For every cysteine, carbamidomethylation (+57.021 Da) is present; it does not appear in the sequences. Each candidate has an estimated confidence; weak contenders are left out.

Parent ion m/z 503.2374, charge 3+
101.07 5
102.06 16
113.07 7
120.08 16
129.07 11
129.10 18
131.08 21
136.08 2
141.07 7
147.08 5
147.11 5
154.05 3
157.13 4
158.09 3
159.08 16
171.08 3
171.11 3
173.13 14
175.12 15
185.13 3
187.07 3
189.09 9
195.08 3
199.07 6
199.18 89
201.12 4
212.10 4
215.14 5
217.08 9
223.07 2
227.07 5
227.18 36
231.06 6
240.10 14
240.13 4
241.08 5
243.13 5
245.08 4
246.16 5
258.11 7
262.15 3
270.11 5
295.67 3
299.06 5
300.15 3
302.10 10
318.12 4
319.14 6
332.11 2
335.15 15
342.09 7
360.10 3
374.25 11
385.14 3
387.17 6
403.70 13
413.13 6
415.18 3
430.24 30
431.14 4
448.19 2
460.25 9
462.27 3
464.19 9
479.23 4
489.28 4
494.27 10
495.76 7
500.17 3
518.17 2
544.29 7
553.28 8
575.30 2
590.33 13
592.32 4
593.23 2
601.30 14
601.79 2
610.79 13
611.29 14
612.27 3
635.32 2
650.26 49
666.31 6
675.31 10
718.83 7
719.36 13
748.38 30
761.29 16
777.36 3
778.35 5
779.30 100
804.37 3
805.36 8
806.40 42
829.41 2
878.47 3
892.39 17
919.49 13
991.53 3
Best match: ASEDDALSETDKAR
ID confidence: 0.90
Formula: C59H98N18O28 | Bonds covered: 12 of 13 | Protein match: Translation initiation factor IF-2 (infB, Q2SVG8) | Species: Burkholderia thailandensis | Order not shown by the fragments: S8-E9
Peak assignments: 806.40 y7 | 131.08 a2 | 102.06 imm. E | 159.08 b2 | 175.12 y1 | 611.29 y11^2+ iso1 | 919.49 y8 | 610.79 y11^2+ | 590.33 y5 | 403.70 y7^2+ | 374.25 y3 | 302.10 DDA internal | 675.31 y12^2+ | 460.25 y8^2+ | 553.28 y10^2+ | 495.76 y9^2+ | 141.07 b2-H2O | 718.83 y13^2+ | 342.09 EDD-H2O internal | 666.31 y12-H2O^2+ | 246.16 y2 | 270.11 b3-H2O | 489.28 y4 | 431.14 EDDA internal | 295.67 y5^2+ | 360.10 EDD internal | 158.09 y1-NH3 | 500.17 b5-H2O | 415.18 DDAL internal | 385.14 b4-H2O | 300.15 DAL internal | 332.11 SED internal | 518.17 b5 | 601.79 y11-H2O^2+

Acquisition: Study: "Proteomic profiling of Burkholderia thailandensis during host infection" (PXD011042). The study covers Homo sapiens and Burkholderia thailandensis. Sample conditions: extract: total lysate (input); fraction: gel band 9. Protein digestion was performed with trypsin. MS instrument: Q Exactive.